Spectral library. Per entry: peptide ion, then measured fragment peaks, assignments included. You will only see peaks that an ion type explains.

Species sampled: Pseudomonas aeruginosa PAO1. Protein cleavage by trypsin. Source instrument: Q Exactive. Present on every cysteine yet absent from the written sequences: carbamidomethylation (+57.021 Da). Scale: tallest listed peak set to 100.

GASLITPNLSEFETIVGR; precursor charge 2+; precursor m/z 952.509
173.128 4 internal SL-CO
175.119 4 y1
198.087 6 b3-H2O
201.123 5 internal SL
212.103 3 internal PN
215.138 4 internal IT
216.097 13 b3
227.176 3 internal LI
232.140 6 y2
301.186 8 a4
311.170 22 b4-H2O
325.185 2 internal PNL
329.181 20 b4
331.208 6 y3
412.217 13 internal PNLS
414.269 7 a5
415.257 1 internal SLIT
424.252 4 b5-H2O
442.266 6 b5
515.317 5 a6
525.302 8 b6-H2O
543.312 7 b6
545.343 5 y5
674.383 3 y6
681.354 6 y12(2+)
731.875 6 y13(2+)
821.447 8 y7
950.488 5 y8
1037.523 17 y9
1150.602 5 y10
1264.652 6 y11
1343.697 2 y12-H2O
1344.687 3 y12-NH3
1361.703 100 y12
1462.751 54 y13
1575.832 13 y14
Reliability: 0.99

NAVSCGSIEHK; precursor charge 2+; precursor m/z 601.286
84.081 3 imm. K-NH3
129.102 3 y1-H2O
147.113 7 y1
158.092 49 a2
186.087 67 b2
267.145 5 b3-H2O
268.129 7 b3-NH3
284.171 19 y2
285.156 50 b3
459.209 14 y8(2+)
508.746 7 y9(2+)
670.352 25 y6
830.391 23 y7
899.409 4 y8-H2O
917.414 100 y8
1016.478 26 y9
Reliability: 0.99

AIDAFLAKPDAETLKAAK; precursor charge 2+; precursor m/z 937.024
129.102 38 y1-H2O
157.133 8 a2
185.128 6 b2
289.187 22 y3
300.155 22 b3
332.195 6 internal AFL
334.137 9 internal DAF
371.192 24 b4
518.260 43 b5
702.380 12 b7
828.449 10 b16(2+)
844.961 7 y16(2+)
1025.568 7 y10-H2O
1043.568 100 y10
1171.673 24 y11
1242.716 35 y12
1355.802 11 y13
Reliability: 0.99